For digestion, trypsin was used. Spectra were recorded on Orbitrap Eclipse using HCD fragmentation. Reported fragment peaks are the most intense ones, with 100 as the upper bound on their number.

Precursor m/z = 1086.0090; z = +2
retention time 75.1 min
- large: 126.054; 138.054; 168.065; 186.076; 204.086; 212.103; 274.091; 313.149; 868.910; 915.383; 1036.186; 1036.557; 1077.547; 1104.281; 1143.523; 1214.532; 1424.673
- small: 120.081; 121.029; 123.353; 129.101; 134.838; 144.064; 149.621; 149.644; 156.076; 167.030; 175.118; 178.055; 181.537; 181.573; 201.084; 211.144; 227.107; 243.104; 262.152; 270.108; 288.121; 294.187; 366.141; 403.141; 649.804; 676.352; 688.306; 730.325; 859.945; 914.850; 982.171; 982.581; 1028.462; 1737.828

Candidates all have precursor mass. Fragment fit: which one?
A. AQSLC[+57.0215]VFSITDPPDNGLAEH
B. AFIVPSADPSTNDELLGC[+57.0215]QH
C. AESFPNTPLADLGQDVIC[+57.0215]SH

It is C, AESFPNTPLADLGQDVIC[+57.0215]SH.

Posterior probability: 99%
Annotation: y13 1424.673; y16(2+) 868.910; int(PNT) 313.149; y8 915.383; b11 1143.523; y11 1214.532; b3-H2O 270.108; y3 403.141; y1 156.076; b2 201.084; y6 730.325; b3 288.121; y9 1028.462; y2 243.104; immonium F 120.081